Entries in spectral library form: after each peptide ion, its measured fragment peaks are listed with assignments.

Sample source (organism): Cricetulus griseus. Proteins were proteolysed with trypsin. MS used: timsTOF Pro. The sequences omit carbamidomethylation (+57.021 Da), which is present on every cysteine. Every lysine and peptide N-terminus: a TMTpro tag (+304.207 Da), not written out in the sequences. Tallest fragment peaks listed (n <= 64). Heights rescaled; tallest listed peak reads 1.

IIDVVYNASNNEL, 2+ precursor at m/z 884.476
<p m="136.077" h="0.763"/> = imm Y
<p m="141.077" h="0.130"/>
<p m="157.074" h="0.074"/>
<p m="159.089" h="0.065"/>
<p m="167.052" h="0.129"/>
<p m="169.063" h="0.073"/>
<p m="184.075" h="0.048"/>
<p m="186.079" h="0.047"/>
<p m="207.087" h="0.045"/>
<p m="229.100" h="0.054"/>
<p m="239.098" h="0.068"/>
<p m="249.125" h="0.039"/>
<p m="253.244" h="0.445"/>
<p m="255.252" h="0.543"/>
<p m="259.265" h="0.402"/>
<p m="261.268" h="0.507"/>
<p m="263.262" h="0.463"/>
<p m="267.290" h="0.476"/>
<p m="299.105" h="0.042"/>
<p m="305.222" h="0.050"/>
<p m="315.164" h="0.086"/>
<p m="325.117" h="0.042"/>
<p m="341.115" h="0.051"/>
<p m="349.259" h="0.048"/>
<p m="369.119" h="0.057"/>
<p m="390.309" h="0.043"/> = a1
<p m="397.282" h="0.040"/>
<p m="401.176" h="0.044"/>
<p m="418.295" h="0.070"/> = b1
<p m="423.128" h="0.049"/>
<p m="423.284" h="0.042"/>
<p m="499.185" h="0.039"/>
<p m="531.380" h="0.062"/> = b2
<p m="560.228" h="0.040"/>
<p m="596.186" h="0.042"/>
<p m="613.220" h="0.085"/>
<p m="622.311" h="0.040"/>
<p m="630.222" h="0.078"/>
<p m="646.409" h="0.333"/> = b3
<p m="745.478" h="0.589"/> = b4
<p m="758.265" h="0.038"/>
<p m="811.924" h="0.050"/>
<p m="843.536" h="0.085"/>
<p m="844.437" h="0.041"/>
<p m="844.548" h="1.000"/> = b5
<p m="858.443" h="0.045"/>
<p m="890.348" h="0.055"/>
<p m="1007.612" h="0.301"/> = b6
<p m="1064.536" h="0.045"/>
<p m="1122.650" h="0.042"/>
<p m="1123.653" h="0.049"/>
<p m="1128.609" h="0.041"/>
<p m="1192.686" h="0.234"/> = b8
<p m="1392.749" h="0.123"/>
<p m="1492.790" h="0.084"/>
<p m="1508.763" h="0.121"/>
<p m="1592.846" h="0.094"/>
<p m="1602.800" h="0.057"/>
<p m="1619.826" h="0.257"/> = b12-NH3
<p m="1635.858" h="0.051"/>
<p m="1636.861" h="0.229"/> = b12
<p m="1696.973" h="0.067"/>
<p m="1750.932" h="0.042"/>
<p m="1765.923" h="0.085"/>
Probability correct: 0.99

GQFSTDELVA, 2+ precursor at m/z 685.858
<p m="102.056" h="0.050"/> = imm E
<p m="116.070" h="0.102"/>
<p m="120.082" h="1.000"/> = imm F
<p m="136.071" h="0.056"/>
<p m="152.112" h="0.038"/>
<p m="161.095" h="0.089"/>
<p m="171.079" h="0.159"/>
<p m="185.164" h="0.041"/>
<p m="189.104" h="0.100"/>
<p m="205.104" h="0.057"/>
<p m="217.086" h="0.064"/>
<p m="253.155" h="0.820"/>
<p m="255.251" h="0.783"/>
<p m="259.264" h="0.534"/>
<p m="263.275" h="0.729"/>
<p m="265.284" h="0.791"/>
<p m="279.144" h="0.076"/>
<p m="289.157" h="0.046"/>
<p m="305.124" h="0.107"/>
<p m="345.265" h="0.064"/>
<p m="347.236" h="0.054"/>
<p m="351.240" h="0.048"/>
<p m="355.328" h="0.048"/>
<p m="362.233" h="0.081"/> = b1
<p m="369.106" h="0.035"/>
<p m="395.216" h="0.125"/>
<p m="404.197" h="0.048"/>
<p m="416.736" h="0.040"/>
<p m="444.224" h="0.034"/>
<p m="490.293" h="0.564"/> = b2
<p m="513.699" h="0.039"/>
<p m="535.761" h="0.062"/>
<p m="591.350" h="0.040"/>
<p m="609.370" h="0.102"/> = a3
<p m="619.331" h="0.071"/>
<p m="621.342" h="0.066"/>
<p m="637.362" h="0.528"/> = b3
<p m="639.371" h="0.042"/>
<p m="654.841" h="0.036"/>
<p m="678.390" h="0.033"/>
<p m="689.386" h="0.036"/>
<p m="696.402" h="0.060"/> = a4
<p m="706.386" h="0.246"/> = b4-H2O
<p m="717.447" h="0.037"/>
<p m="722.389" h="0.048"/>
<p m="724.391" h="0.325"/> = b4
<p m="761.396" h="0.032"/>
<p m="776.462" h="0.046"/>
<p m="790.403" h="0.093"/>
<p m="800.443" h="0.033"/>
<p m="825.443" h="0.135"/> = b5
<p m="882.534" h="0.032"/>
<p m="904.507" h="0.104"/>
<p m="922.462" h="0.078"/> = b6-H2O
<p m="939.476" h="0.033"/>
<p m="940.473" h="0.492"/> = b6
<p m="963.520" h="0.041"/>
<p m="988.510" h="0.050"/>
<p m="1033.485" h="0.082"/>
<p m="1041.521" h="0.208"/> = a7
<p m="1052.488" h="0.060"/> = b7-NH3
<p m="1062.609" h="0.041"/>
<p m="1069.513" h="0.643"/> = b7
<p m="1271.725" h="0.054"/>
Probability correct: 0.99